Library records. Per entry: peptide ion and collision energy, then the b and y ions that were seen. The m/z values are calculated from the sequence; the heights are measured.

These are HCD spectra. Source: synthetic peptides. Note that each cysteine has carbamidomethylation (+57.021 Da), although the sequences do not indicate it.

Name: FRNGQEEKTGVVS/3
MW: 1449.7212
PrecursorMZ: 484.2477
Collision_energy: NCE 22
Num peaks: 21
106.050 33 y(1)
205.118 9 y(2)
302.154 2 b(5)^2+
304.177 2 b(2)
366.675 2 b(6)^2+
418.220 1 b(3)
431.196 1 b(7)^2+
475.241 3 b(4)
495.244 1 b(8)^2+
545.767 1 b(9)^2+
574.278 6 b(10)^2+
574.283 6 y(11)^2+
590.351 1 y(6)
603.300 5 b(5)
623.812 100 b(11)^2+
673.347 80 b(12)^2+
719.393 2 y(7)
732.342 4 b(6)
848.436 2 y(8)
861.385 7 b(7)
989.480 2 b(8)

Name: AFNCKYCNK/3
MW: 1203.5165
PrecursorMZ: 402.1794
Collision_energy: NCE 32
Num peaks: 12
147.113 57 y(1)
219.113 19 b(2)
261.156 44 y(2)
356.676 21 y(5)^2+
421.186 58 y(3)
436.691 69 y(6)^2+
493.713 50 y(7)^2+
567.247 27 y(8)^2+
584.250 100 y(4)
712.345 54 y(5)
872.375 28 y(6)
986.418 7 y(7)

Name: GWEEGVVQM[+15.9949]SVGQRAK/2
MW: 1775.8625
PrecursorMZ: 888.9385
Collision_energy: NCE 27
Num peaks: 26
147.113 16 y(1)
218.150 14 y(2)
244.108 74 b(2)
373.151 26 b(3)
374.251 21 y(3)
502.193 18 b(4)
502.310 12 y(4)
559.215 19 b(5)
559.331 76 y(5)
560.301 15 y(10)^2+
609.835 16 y(11)^2+
638.346 72 y(12)^2+
658.283 60 b(6)
658.399 19 y(6)
702.867 75 y(13)^2+
745.432 41 y(7)
757.352 30 b(7)
767.388 61 y(14)^2+
815.886 7 b(15)^2+
892.467 37 y(8)
1020.526 100 y(9)
1119.594 99 y(10)
1218.662 12 y(11)
1275.684 37 y(12)
1404.726 25 y(13)
1533.769 10 y(14)

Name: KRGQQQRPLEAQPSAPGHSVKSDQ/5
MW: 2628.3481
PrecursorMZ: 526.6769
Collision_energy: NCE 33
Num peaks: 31
147.076 19 y(1)
239.119 2 y(4)^2+
262.103 5 y(2)
327.190 2 b(8)^3+
349.135 2 y(3)
364.884 5 b(9)^3+
400.698 8 y(7)^2+
403.867 18 y(12)^3+
407.899 21 b(10)^3+
429.209 4 y(8)^2+
431.578 23 b(11)^3+
441.754 7 b(7)^2+
474.264 10 b(12)^3+
477.230 7 y(4)
477.736 41 y(9)^2+
513.246 16 y(15)^3+
513.254 16 y(10)^2+
546.823 13 b(9)^2+
556.770 13 y(11)^2+
576.299 7 y(5)
598.342 3 b(5)
605.297 75 y(12)^2+
611.344 75 b(10)^2+
646.863 100 b(11)^2+
663.331 15 y(6)
710.892 43 b(12)^2+
800.390 4 y(7)
857.411 6 y(8)
954.464 18 y(9)
1025.501 2 y(10)
1112.533 2 y(11)